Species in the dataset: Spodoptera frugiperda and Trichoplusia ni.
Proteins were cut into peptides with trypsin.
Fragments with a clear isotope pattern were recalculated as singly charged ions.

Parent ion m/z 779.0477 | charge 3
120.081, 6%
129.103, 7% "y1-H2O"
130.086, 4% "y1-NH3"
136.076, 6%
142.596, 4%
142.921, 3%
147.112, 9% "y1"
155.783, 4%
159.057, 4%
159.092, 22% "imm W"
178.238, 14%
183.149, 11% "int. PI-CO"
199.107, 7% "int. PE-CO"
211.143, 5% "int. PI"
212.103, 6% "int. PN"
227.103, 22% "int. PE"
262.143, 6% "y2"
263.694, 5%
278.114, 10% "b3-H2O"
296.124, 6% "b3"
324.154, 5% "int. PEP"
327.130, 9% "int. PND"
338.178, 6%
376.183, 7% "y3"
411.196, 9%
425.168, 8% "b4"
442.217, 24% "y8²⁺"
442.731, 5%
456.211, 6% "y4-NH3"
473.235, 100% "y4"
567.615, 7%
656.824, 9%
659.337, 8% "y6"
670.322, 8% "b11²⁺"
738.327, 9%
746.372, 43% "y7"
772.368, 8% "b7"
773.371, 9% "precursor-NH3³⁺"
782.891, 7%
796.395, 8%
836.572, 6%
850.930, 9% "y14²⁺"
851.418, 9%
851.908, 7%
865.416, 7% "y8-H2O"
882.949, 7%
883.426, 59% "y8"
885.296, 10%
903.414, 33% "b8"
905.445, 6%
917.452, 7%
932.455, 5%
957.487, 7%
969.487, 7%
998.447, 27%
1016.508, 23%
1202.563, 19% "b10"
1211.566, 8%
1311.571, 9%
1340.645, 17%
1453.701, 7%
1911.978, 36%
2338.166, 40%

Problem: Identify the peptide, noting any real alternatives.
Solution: [-17.0265]-QSPEPIHMLWHIHSSVPNDK
Confidence: confident
Close rivals: none

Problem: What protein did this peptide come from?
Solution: Uncharacterized protein LOC113508006 isoform X1 (LOC113508006, A0A7E5X249, Trichoplusia ni), residues 128 to 147.